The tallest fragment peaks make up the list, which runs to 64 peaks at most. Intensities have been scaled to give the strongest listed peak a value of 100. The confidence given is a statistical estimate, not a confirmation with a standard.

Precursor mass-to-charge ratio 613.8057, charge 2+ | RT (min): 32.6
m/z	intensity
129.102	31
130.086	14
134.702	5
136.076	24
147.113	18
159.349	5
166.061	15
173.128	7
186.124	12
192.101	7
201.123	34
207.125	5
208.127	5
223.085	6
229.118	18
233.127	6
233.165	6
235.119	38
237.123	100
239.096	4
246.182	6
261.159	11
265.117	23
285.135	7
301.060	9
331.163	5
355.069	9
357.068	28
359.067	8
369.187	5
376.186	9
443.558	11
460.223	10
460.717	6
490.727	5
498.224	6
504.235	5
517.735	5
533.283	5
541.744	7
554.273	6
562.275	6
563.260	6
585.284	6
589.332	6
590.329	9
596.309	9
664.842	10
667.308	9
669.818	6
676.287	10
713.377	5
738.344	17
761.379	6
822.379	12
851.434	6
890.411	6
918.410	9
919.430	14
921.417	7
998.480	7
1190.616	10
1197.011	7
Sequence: DLFLAYNENK
Probability correct: 0.99
Modified residues: none
Elemental formula: C56H83N13O18
Theoretical neutral mass: 1225.5979 Da
Mass error: -0.9 ppm
Explained intensity: 28%
Bonds covered: 7 of 9
Residues the ladder does not order: D1-L2, N7-E8
Matched peaks:
129.102 → y1-18
130.086 → y1-17
136.076 → imm(Y)
147.113 → y1
201.123 → a2
229.118 → b2
261.159 → y2
376.186 → b3
504.235 → y4
667.308 → y5
738.344 → y6
851.434 → y7
998.480 → y8

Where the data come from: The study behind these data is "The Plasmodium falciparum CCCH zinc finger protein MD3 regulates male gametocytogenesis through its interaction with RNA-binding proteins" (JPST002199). Sample conditions: organism: Plasmodium falciparum. Digestion protease: trypsin. Method used for fragmentation: HCD.